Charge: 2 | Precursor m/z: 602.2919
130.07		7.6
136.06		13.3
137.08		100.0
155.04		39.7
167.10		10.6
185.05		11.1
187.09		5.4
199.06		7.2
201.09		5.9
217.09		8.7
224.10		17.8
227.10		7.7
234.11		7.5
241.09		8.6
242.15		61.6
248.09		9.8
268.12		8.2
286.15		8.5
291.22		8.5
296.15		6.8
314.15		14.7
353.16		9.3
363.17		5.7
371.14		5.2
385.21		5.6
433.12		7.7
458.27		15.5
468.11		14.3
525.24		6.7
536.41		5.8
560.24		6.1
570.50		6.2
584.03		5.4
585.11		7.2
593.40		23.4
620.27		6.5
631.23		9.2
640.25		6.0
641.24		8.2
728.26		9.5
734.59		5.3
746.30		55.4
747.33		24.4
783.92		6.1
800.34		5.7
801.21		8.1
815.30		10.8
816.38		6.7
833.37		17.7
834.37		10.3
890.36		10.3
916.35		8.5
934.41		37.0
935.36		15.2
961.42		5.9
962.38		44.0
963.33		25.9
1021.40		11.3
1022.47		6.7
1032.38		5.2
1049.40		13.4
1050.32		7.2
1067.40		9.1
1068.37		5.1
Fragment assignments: {"137.08": "y1-H2O", "242.15": "y2", "746.30": "b6", "962.38": "b8", "155.04": "y1", "934.41": "a8", "963.33": "b8+i", "747.33": "b6+i", "593.40": "p-H2O^2", "224.10": "y2-H2O", "833.37": "b7", "458.27": "y4", "314.15": "b2", "468.11": "b4", "1049.40": "b9", "136.06": "immonium Y", "1021.40": "a9", "815.30": "b7-H2O", "890.36": "y8", "834.37": "b7+i", "728.26": "b6-H2O", "353.16": "y3-H2O", "631.23": "b5", "286.15": "a2", "1050.32": "b9+i", "296.15": "b2-H2O", "525.24": "b9^2", "371.14": "y3", "1032.38": "b9-NH3"}
Proposed sequence: R(+10)FPGYDSESK(+8)
Estimated probability: 99%
Modifications: a heavy SILAC label on R1 and a heavy SILAC label on K10; Chemical formula: C40[13C]12H76N8[15N]6O18; Monoisotopic mass: 1202.5687 Da; Mass error: +0.5 ppm; Bond coverage: 7 of 9; Taxon: Homo sapiens; Precursor neutral mass: 1202.569 Da; Order not fixed by the main ion series: R1-F2, P3-G4

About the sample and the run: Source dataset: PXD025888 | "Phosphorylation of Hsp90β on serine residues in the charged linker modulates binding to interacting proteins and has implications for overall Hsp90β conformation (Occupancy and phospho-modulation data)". Taxon: Homo sapiens. Note that the instrument was Orbitrap Fusion. The fragment scans are low resolution (about ±0.5 m/z).